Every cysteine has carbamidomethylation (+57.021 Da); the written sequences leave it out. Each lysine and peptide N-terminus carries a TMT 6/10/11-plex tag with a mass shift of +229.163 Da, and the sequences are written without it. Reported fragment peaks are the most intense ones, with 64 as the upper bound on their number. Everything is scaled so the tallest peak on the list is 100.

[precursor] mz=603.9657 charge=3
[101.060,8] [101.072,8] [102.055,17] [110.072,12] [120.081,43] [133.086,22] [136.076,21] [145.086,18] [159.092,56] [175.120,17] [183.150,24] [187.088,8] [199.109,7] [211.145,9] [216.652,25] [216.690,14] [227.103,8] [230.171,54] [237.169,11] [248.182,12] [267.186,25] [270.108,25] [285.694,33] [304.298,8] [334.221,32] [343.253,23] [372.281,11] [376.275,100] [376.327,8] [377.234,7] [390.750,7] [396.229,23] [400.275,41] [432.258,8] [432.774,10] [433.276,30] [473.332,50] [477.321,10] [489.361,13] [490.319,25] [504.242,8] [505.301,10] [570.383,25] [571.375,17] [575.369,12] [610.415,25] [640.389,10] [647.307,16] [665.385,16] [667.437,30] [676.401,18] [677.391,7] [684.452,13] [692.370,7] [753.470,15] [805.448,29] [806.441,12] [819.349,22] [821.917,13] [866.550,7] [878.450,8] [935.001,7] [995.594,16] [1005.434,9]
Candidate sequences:
- LFWEWGDGFHMR	almost certain
Formula: C84[13C]4H117N20[15N]O19S
Intensity explained: 28%
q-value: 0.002
From protein: Cap-specific mRNA (nucleoside-2'-O-)-methyltransferase 1 (Cmtr1, Q5U2Z5)
Observed mass: 1808.875 Da
Residues the ladder does not order: G6-D7, G8-M11
Annotation:
175.120 y1+
647.307 y5+
819.349 y7+
1005.434 y8+
343.253 b1+
490.319 b2+
676.401 b3+
805.448 b4+
102.055 imm. E
110.072 imm. H
120.081 imm. F
159.092 imm. W
230.171 intact tag

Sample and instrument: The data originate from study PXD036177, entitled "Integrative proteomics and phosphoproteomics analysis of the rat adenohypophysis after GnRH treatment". The sample derives from Rattus norvegicus. Experimental condition: material: adenohypophysis; multiplexed conditions: negative control and GnRH (gonadorelin) treated. Proteolysis was carried out with trypsin. Instrument: Q Exactive HF, HCD.